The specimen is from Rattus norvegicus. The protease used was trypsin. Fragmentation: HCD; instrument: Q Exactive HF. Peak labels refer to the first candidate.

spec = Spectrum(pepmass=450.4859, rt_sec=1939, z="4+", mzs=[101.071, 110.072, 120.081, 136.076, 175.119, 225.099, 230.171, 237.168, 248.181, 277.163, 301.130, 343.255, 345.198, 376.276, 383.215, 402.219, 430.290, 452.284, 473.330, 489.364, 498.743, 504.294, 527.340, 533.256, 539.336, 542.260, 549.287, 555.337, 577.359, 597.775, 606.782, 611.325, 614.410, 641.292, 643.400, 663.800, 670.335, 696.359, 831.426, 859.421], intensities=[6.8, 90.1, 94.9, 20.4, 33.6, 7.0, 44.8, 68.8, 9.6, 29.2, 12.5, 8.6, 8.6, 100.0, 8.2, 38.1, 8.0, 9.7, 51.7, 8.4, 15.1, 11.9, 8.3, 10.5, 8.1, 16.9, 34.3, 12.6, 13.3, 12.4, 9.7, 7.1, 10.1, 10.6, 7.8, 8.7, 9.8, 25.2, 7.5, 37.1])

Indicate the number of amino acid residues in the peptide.
Number of residues: 11.

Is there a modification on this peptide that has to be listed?
Yes, the peptide is modified: a TMT 6/10/11-plex tag on the N-terminus and a TMT 6/10/11-plex tag on K11.

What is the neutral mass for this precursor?
1797.914 Da = 4 × (m/z − 1.00728).

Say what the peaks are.
376.276 -> y(1), 473.330 -> y(2), 237.168 -> y(2)++, 402.219 -> b(2), 549.287 -> b(3), 696.359 -> b(4), 859.421 -> b(5), 498.743 -> b(6)++, 542.260 -> b(7)++, 606.782 -> b(8)++, 663.800 -> b(9)++, 533.256 -> b(7)-H2O++, 597.775 -> b(8)-H2O++, 831.426 -> a(5), 225.099 -> int HS, 301.130 -> int YH, 110.072 -> Imm-H, 120.081 -> Imm-F, 136.076 -> Imm-Y, 230.171 -> tag ion

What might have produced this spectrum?
[TMT6plex]-GDFFYHSENPK[TMT6plex]
Conf.: confident, 99%
Also possible: none in contention

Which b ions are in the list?
b2, b3, b4, b5, b6, b7, b8 and b9.

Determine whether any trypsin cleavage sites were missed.
There are none.

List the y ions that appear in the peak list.
y1 and y2.

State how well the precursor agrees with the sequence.
m/z calculated: 450.4846. Resulting error: +2.9 ppm.